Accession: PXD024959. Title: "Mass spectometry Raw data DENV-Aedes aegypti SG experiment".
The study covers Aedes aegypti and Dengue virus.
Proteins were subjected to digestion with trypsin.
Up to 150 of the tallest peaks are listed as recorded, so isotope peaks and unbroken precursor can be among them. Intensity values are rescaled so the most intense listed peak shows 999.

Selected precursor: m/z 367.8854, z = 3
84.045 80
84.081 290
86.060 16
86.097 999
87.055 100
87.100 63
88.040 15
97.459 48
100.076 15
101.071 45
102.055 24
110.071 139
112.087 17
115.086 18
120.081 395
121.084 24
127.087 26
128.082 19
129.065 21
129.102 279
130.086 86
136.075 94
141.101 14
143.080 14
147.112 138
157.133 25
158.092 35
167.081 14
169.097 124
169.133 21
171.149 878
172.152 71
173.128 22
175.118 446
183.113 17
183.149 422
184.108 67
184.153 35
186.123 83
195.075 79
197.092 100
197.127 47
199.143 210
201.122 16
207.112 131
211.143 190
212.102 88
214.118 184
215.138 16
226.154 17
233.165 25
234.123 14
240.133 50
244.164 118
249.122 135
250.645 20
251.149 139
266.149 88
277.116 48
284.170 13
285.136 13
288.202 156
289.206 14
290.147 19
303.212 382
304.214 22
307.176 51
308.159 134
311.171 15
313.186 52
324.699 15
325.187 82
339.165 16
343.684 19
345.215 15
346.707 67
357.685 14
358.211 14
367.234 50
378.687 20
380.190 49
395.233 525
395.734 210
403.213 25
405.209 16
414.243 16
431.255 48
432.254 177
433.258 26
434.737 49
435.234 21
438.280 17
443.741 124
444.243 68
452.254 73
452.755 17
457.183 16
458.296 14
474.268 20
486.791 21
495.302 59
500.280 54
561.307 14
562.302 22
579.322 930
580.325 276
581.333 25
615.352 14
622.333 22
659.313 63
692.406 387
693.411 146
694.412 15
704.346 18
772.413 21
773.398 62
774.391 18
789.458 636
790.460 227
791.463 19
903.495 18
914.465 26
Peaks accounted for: 84.045 [imm E-H2O]; 84.081 [imm K-NH3]; 86.097 [imm L/I]; 87.055 [imm N]; 87.100 [imm L/I 13C]; 102.055 [imm E]; 112.087 [imm R-NH3]; 120.081 [imm F]; 121.084 [imm F 13C]; 158.092 [y1-NH3+]; 171.149 [a2+]; 172.152 [a2+ 13C]; 175.118 [y1+]; 183.149 [PL-CO internal]; 184.108 [NP-CO internal]; 184.153 [PL-CO internal 13C]; 186.123 [VN-CO internal]; 199.143 [b2+]; 211.143 [PL internal]; 212.102 [NP internal]; 214.118 [VN internal]; 249.122 [FE-CO internal]; 277.116 [FE internal]; 303.212 [y2+]; 304.214 [y2+ 13C]; 311.171 [VNP internal]; 313.186 [b3+]; 325.187 [NPL internal]; 346.707 [y5++]; 358.211 [PLF internal]; 395.233 [y6++]; 395.734 [y6++ 13C]; 405.209 [FEK internal]; 414.243 [y3-H2O+]; 432.254 [y3+]; 433.258 [y3+ 13C]; 443.741 [y7-NH3++]; 444.243 [y7-NH3++ 13C]; 452.254 [y7++]; 452.755 [y7++ 13C]; 561.307 [y4-H2O+]; 562.302 [y4-NH3+]; 579.322 [y4+]; 580.325 [y4+ 13C]; 581.333 [y4+ 13C2]; 615.352 [PLFEK internal]; 692.406 [y5+]; 693.411 [y5+ 13C]; 694.412 [y5+ 13C2]; 789.458 [y6+]; 790.460 [y6+ 13C]; 791.463 [y6+ 13C2]; 903.495 [y7+]
Candidates:
* VVNPLFEKR | firm, 99%
Molecular formula: C51H84N14O13
Error: +0.1 ppm
Explained intensity: 75%
Bond coverage: 7 of 8
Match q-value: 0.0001
Measured neutral mass: 1100.634 Da
Order not shown by the fragments: none